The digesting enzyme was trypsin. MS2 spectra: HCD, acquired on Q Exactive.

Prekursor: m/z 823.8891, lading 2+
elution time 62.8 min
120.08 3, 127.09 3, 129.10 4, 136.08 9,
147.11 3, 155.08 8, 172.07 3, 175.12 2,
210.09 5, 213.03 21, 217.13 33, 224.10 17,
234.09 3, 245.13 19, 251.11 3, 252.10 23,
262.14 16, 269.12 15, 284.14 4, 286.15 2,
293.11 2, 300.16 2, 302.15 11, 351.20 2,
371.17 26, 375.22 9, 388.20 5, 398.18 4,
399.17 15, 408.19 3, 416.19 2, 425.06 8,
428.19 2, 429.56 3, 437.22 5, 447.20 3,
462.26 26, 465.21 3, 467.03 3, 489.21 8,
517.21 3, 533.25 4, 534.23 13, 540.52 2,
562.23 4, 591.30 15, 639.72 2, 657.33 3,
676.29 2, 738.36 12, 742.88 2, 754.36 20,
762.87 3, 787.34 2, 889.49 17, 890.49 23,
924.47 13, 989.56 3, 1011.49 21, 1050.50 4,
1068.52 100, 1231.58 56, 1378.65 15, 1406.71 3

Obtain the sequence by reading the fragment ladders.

Converting the precursor at m/z 823.8891 (2+) to neutral mass gives 1645.764 Da.

y-ion series, C-terminus onward, starting at 19.018 (water plus a proton):
y1 147.11: +128.09 = K
y2 262.14: +115.03 = D
y3 375.22: +113.08 = L/I
y4 462.26: +87.04 = S
y5 591.30: +129.04 = E
y6 754.36: +163.06 = Y
y8 924.47: +170.11 = a gap, perhaps A + V, or G + L/I
y9 1011.49: +87.02 = S
y10 1068.52: +57.03 = G
y11 1231.58: +163.06 = Y
y12 1378.65: +147.07 = F
Subtracting the last y ion from MH+: 268.12 = residues not identified by this step

The b ions, taken from the N-terminus, build up from a proton (1.007):
b2 172.07: +171.06 = a gap, perhaps G + N
b3 269.12: +97.05 = P
b4 416.19: +147.07 = F

So far the sequence reads [171.06]PFYGS[170.11]YESLDK, with masses in place of the unread parts. I and L are not distinguished.

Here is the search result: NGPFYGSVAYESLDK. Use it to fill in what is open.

Gap 171.06 -> NG (171.064)
Gap 170.11 -> VA (170.106)
Total: 1645.762 Da calculated, 1645.764 Da from the precursor.

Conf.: 99%
Annotation: imm F = 120.08, internal GP-CO = 127.09, y1-H2O = 129.10, imm Y = 136.08, y1 = 147.11, internal GP = 155.08, b2 = 172.07, internal PF-CO = 217.13, internal PF = 245.13, b3-H2O = 251.11, b3-NH3 = 252.10, y2 = 262.14, b3 = 269.12, internal YE = 293.11, internal GPF = 302.15, y3 = 375.22, a4 = 388.20, b4-H2O = 398.18, b4-NH3 = 399.17, internal PFY = 408.19, b4 = 416.19, y4 = 462.26, internal GPFY = 465.21, b5-NH3 = 562.23, y5 = 591.30, y13²⁺ = 738.36, y6 = 754.36, y8 = 924.47, y9 = 1011.49, y10-H2O = 1050.50, y10 = 1068.52, y11 = 1231.58, y12 = 1378.65